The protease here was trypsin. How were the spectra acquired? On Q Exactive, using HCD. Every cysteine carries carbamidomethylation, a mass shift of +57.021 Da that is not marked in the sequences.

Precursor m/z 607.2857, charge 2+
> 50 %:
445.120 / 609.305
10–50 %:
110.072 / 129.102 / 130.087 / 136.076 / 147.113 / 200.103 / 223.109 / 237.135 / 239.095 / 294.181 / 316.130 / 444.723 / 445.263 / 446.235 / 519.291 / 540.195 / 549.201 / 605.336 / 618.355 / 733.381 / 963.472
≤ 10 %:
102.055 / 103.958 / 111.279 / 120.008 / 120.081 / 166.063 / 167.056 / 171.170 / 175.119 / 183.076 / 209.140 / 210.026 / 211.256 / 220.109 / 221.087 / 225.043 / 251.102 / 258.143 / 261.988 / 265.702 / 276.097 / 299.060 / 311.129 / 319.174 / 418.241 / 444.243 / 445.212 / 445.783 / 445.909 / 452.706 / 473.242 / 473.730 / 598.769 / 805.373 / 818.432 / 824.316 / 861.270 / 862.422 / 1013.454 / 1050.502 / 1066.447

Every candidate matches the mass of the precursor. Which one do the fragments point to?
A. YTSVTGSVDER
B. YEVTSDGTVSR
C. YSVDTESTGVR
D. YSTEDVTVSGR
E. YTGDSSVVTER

Best fit: D
Matched b and y fragment ions: 3 for A, 3 for B, 5 for C, 10 for D and 2 for E.

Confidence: 0.99
Fragment ions:
102.055  Imm-E
136.076  Imm-Y
175.119  y1
223.109  a2
251.102  b2
319.174  y3
418.241  y4
473.242  y9-H2O(2+)
473.730  y9-NH3(2+)
519.291  y5
598.769  prec-NH3(2+)
618.355  y6
733.381  y7
862.422  y8
963.472  y9
1050.502  y10